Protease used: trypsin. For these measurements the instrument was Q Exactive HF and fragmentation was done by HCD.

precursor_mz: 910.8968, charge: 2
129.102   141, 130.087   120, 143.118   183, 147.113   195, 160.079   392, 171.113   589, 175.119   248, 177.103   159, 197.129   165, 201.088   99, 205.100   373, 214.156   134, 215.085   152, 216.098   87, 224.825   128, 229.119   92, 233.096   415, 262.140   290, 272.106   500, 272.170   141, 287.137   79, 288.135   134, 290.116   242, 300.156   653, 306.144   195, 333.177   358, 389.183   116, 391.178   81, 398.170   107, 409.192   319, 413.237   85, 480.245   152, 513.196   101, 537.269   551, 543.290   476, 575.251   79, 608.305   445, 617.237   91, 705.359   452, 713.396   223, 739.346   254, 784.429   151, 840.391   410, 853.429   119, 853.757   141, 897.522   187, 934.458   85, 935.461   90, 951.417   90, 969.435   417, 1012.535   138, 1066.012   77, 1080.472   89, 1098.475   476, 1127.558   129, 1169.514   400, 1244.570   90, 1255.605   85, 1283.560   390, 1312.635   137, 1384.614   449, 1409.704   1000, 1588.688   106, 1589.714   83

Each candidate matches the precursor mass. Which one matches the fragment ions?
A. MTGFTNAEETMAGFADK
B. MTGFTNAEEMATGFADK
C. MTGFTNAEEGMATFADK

It is A, MTGFTNAEETMAGFADK.

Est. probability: 99%
Annotated peaks: y5 (537.269), b3-H2O (272.106), y10 (1098.475), y13 (1384.614), y6 (608.305), y9 (969.435), b2 (233.096), y8 (840.391), y11 (1169.514), y12 (1283.560), a2 (205.100), y3 (333.177), y2 (262.140), y7 (739.346), b3 (290.116), int(TGF) (306.144), y1 (147.113), y4 (480.245), b2-H2O (215.085), y1-H2O (129.102), int(TGF-H2O) (288.135), y1-NH3 (130.087), y15 (1588.688), int(AE) (201.088), y9-H2O (951.417), y10-H2O (1080.472), int(TN) (216.098), int(TNA) (287.137)